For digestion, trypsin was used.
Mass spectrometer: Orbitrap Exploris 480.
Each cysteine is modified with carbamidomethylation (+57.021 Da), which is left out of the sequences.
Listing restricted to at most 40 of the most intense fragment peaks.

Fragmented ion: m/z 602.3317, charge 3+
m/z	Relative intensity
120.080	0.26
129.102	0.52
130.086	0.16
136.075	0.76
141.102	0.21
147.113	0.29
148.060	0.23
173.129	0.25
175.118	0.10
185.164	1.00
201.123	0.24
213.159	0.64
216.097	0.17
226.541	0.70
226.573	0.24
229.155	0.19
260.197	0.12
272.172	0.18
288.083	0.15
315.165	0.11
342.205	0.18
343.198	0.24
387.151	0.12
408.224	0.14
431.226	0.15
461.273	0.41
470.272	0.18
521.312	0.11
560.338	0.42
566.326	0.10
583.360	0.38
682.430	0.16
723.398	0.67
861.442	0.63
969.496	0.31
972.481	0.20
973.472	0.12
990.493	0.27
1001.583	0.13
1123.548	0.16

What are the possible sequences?
* GGKVQIVGDDLYVTNVK	0.99

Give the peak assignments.
y(1)-H2O (129.102); y(1)-NH3 (130.086); imm(Y) (136.075); y(1) (147.113); y(2)-NH3 (229.155); int GDD (288.083); int VTN (315.165); y(3)-NH3 (343.198); int VGDD (387.151); y(4) (461.273); b(5) (470.272); y(5) (560.338); b(6)-NH3 (566.326); b(6) (583.360); b(7) (682.430); y(6) (723.398); b(10) (969.496); y(10) (1123.548)